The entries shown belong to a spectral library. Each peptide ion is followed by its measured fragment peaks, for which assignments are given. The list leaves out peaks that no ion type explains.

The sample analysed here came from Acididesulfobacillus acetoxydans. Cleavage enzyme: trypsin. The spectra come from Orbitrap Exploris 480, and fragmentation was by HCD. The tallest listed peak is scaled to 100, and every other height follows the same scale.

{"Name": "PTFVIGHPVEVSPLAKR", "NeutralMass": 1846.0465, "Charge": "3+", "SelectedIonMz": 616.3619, "data": {"110.072": [26, "immonium H"], "120.081": [82, "immonium F"], "171.114": [40, "a2"], "175.120": [21, "y1"], "181.098": [14, "b2-H2O"], "199.109": [41, "b2"], "308.173": [11, "int. IGH"], "328.167": [14, "b3-H2O"], "346.178": [14, "b3"], "445.248": [16, "b4"], "539.289": [11, "b10++"], "548.333": [38, "y10++"], "584.391": [26, "y5"], "607.858": [16, "y11-H2O++"], "645.376": [16, "y12++"], "671.424": [27, "y6"], "701.915": [31, "y13++"], "751.453": [29, "y14++"], "770.493": [18, "y7"], "824.986": [68, "y15++"], "875.512": [49, "y16++"], "899.535": [38, "y8"], "998.609": [11, "y9"], "1095.659": [100, "y10"]}}
Estimated confidence: firm